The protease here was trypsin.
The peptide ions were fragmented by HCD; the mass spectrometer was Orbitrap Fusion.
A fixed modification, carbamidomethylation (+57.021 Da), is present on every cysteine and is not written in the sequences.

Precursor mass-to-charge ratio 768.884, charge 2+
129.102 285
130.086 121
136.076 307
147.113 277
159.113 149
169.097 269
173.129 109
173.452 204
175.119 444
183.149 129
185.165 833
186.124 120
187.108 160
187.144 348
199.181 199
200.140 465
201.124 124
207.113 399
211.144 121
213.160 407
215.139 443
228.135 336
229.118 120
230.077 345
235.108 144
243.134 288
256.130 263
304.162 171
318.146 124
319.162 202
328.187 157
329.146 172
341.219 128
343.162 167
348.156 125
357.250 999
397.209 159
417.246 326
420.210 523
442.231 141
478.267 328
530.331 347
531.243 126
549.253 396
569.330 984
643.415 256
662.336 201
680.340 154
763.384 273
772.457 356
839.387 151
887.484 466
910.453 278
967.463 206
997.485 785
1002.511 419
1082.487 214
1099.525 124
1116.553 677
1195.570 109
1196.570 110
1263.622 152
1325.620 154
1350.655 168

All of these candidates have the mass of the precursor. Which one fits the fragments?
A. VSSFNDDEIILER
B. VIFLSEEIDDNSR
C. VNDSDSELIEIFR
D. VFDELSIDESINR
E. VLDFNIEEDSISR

A, VSSFNDDEIILER. The counts of b and y ions that match are 12 for A, 2 for B, 3 for C, 1 for D and 3 for E.

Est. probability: 99%
Interpreted peaks:
y9 1116.553
y7 887.484
y1 175.119
y8 1002.511
y6 772.457
y4 530.331
y3 417.246
b2-H2O 169.097
b3-H2O 256.130
y5 643.415
y2 304.162
y11 1350.655
b2 187.108
y10 1263.622
a2 159.113
y9-NH3 1099.525